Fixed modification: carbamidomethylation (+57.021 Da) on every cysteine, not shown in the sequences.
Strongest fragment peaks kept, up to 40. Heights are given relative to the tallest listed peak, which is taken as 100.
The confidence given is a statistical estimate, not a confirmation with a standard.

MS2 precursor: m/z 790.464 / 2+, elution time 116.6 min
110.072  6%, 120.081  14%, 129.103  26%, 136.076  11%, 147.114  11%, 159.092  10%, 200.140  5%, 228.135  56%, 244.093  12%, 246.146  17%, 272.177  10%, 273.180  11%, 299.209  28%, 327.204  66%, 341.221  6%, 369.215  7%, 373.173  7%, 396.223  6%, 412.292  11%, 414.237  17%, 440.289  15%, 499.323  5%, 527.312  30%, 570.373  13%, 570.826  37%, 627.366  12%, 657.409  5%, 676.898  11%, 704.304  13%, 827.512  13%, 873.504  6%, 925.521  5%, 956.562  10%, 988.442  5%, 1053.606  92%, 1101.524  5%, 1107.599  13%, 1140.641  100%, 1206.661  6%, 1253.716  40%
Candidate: GGLVISPEGLSPAVRK, probability 0.99
Calculated mass: 1578.9093 Da
Share of listed intensity explained: 79%
Cleavages seen: 10 of 15
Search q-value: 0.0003
Observed mass: 1578.913 Da
Residues whose order the peaks leave open: G1-L3, G9-L10, A13-R15
Assigned peaks: 129.103: y1-H2O | 147.114: y1 | 200.140: a3 | 228.135: b3 | 299.209: a4 | 327.204: b4 | 369.215: int. LSPA | 412.292: a5 | 440.289: b5 | 499.323: a6 | 527.312: b6 | 570.373: y5 | 570.826: y11^2+ | 627.366: y12^2+ | 657.409: y6 | 676.898: y13^2+ | 827.512: y8 | 956.562: y9 | 1053.606: y10 | 1107.599: b12 | 1140.641: y11 | 1253.716: y12

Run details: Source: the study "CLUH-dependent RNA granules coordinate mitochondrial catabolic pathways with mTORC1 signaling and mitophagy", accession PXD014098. Sampled organism(s): Mus musculus. Experimental condition: material: primary hepatocytes; genotype: liver-specific Cluh knockout. enzyme=trypsin. The instrument was Q Exactive, and the fragmentation method was HCD.